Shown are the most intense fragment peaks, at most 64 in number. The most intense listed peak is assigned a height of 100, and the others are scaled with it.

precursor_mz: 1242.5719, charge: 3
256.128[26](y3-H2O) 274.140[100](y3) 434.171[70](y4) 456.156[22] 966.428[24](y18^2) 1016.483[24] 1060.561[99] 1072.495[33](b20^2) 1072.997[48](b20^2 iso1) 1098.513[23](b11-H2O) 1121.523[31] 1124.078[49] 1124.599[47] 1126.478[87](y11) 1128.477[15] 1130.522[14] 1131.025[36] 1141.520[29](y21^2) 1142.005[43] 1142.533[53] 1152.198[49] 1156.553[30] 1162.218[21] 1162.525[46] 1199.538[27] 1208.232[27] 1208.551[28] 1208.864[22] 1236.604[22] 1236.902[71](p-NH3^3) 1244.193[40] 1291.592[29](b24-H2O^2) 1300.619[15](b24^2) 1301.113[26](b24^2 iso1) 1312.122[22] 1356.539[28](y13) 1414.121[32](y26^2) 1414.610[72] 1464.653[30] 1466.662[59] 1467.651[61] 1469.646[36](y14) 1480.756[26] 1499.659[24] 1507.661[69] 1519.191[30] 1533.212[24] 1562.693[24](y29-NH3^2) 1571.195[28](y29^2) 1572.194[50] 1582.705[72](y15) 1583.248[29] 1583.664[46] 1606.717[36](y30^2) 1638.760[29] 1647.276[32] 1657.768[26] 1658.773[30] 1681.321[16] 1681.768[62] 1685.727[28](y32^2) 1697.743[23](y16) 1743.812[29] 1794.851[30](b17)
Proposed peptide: EILGTAQSVGC(+57.02)NVDGRHPHDIIDDINSGAVEC(+57.02)PAS plus a sodium ion in place of a proton (+21.982 Da), site not determined
Estimated confidence: low, 40%
Observed mass: 3724.694 Da

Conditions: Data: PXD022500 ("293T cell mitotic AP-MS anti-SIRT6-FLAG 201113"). Source organism: Homo sapiens. Sample details: strain: HEK293T; material: cells; treatment: paclitaxel (mitotic arrest); time: mitosis; medium: DMEM with 10% fetal bovine serum; extract: anti-FLAG immunoprecipitation, in-gel digest. The proteins were cleaved with trypsin. Spectra were acquired by HCD fragmentation; the instrument was Q Exactive HF.